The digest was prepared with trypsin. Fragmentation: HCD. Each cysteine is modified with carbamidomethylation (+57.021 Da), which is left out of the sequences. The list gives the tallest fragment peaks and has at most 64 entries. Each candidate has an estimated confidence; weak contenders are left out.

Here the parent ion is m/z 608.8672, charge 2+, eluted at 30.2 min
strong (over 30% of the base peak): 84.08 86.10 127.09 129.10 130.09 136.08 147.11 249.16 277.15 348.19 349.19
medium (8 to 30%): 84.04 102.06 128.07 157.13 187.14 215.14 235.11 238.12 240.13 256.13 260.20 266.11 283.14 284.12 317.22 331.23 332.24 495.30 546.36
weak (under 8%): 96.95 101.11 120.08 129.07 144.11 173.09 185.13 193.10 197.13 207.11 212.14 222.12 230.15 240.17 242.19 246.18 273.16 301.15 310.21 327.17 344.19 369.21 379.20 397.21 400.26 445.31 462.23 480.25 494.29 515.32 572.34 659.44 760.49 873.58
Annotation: -
Top candidate: unassigned
Observed mass: 1215.720 Da